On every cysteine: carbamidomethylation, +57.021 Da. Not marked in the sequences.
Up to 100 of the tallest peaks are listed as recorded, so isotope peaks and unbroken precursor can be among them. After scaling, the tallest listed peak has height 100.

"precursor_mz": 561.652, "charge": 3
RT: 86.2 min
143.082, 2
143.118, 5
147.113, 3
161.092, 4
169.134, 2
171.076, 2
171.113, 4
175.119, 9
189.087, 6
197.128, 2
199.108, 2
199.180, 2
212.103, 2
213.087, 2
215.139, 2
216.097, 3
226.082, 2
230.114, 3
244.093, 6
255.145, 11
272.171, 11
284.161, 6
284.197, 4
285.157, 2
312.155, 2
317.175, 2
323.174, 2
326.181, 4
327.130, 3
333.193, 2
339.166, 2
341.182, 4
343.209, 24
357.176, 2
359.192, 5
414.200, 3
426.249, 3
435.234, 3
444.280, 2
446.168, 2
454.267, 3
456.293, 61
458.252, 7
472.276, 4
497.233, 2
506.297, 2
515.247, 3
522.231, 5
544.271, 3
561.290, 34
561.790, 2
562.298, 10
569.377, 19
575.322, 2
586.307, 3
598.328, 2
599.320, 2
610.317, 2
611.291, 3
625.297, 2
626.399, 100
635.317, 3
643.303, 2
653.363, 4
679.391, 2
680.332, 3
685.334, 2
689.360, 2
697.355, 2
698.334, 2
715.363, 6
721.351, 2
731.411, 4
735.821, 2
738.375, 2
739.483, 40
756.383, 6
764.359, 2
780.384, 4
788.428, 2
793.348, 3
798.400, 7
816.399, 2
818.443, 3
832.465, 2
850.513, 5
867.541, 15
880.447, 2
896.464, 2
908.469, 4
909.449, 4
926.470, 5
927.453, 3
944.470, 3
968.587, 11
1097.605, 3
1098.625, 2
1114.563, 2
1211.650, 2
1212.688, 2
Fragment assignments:
m/z 175.12: y1 +R
m/z 272.17: y2 +P
m/z 343.21: y3 +A
m/z 456.29: y4 +I
m/z 569.38: y5 +I
m/z 626.40: y6 +G
m/z 739.48: y7 +L
m/z 867.54: y8 +Q
m/z 968.59: y9 +T
m/z 189.09: b2 +ST
m/z 359.19: b4 +IG
m/z 472.28: b5 +L
m/z 715.36: b7 +NE
m/z 944.47: b9 +TQ
m/z 255.15: y2-NH3
m/z 326.18: y3-NH3
m/z 850.51: y8-NH3
m/z 171.08: b2-H2O
m/z 284.16: b3-H2O
m/z 341.18: b4-H2O
m/z 454.27: b5-H2O
m/z 697.36: b7-H2O
m/z 698.33: b7-NH3
m/z 798.40: b8-H2O
m/z 161.09: a2
m/z 444.28: a5
m/z 143.12: internal IG-CO
m/z 171.11: internal IG
m/z 197.13: internal TI-H2O
m/z 212.10: internal TQ-H2O
m/z 215.14: internal TI
m/z 216.10: internal NE-CO
m/z 226.08: internal NE-H2O
m/z 230.11: internal TQ
m/z 244.09: internal NE
m/z 284.20: internal IGL
m/z 285.16: internal GLN
m/z 339.17: internal LNE-H2O
m/z 357.18: internal LNE
m/z 414.20: internal GLNE
ID: STIGLNETQLGIIAPR
Conf.: secure, 99%
Also possible: none
Chemical formula: C73H127N21O24; Theoretical neutral mass: 1681.9363 Da; Source protein: Enoyl-CoA delta isomerase 1, mitochondrial (g.27778, A0A1B6EQM4); Residues: 152-167; Observed mass: 1681.934 Da; Order not shown by the fragments: S1-T2, I3-G4, N6-E7

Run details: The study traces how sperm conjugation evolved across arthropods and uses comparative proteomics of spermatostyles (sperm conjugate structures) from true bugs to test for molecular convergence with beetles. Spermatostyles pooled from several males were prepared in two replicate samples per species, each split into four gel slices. Experimental condition: organism: Cuerna striata; material: spermatostyles (pooled from several males); extract: SDS-PAGE gel slice, in-gel tryptic digest; fraction: gel slice 3. The sample was digested using trypsin. The spectra were recorded on Orbitrap Fusion Lumos.